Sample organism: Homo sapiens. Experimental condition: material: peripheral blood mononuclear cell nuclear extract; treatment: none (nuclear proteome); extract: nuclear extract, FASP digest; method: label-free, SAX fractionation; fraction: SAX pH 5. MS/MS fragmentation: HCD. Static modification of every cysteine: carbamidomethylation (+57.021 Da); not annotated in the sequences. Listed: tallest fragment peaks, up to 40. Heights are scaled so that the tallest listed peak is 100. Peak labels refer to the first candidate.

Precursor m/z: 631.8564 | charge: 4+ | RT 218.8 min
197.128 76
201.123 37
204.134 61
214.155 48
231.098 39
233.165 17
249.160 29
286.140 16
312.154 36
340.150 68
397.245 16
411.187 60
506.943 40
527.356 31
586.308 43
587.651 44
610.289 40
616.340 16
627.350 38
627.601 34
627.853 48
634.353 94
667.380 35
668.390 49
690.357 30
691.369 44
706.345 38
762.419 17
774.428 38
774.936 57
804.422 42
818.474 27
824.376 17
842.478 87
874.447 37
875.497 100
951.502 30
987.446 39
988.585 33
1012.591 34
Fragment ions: 875.497 is y9; 634.353 is y6; 340.150 is b3-NH3; 204.134 is y2; 411.187 is b4-NH3; 774.936 is y15^2 iso1; 668.390 is y13^2; 214.155 is a2; 627.853 is p-NH3^4 iso1; 691.369 is b13-H2O^2; 586.308 is b11-H2O^2; 627.350 is p-H2O^4; 774.428 is y15^2; 201.123 is int. LS; 627.601 is p-NH3^4; 988.585 is y10; 818.474 is y8; 286.140 is int. DAV
Rank 1: QIDAVLLSHPDPLHLGALPYAVGK
ID confidence: highly likely, 90%
Also possible: -
Modifications: none
Molecular formula: C117H186N30O32
Precursor mass error: +4.6 ppm
Share of listed intensity explained: 53%
Cleavages seen: 7 of 23
Protein match: Cleavage and polyadenylation specificity factor subunit 2 (CPSF2, Q9P2I0)
Protein positions: 54-77
Species: Homo sapiens
Order not fixed by the main ion series: Q1-H9, P10-D11, P12-H14, A17-L18, P19-V22, G23-K24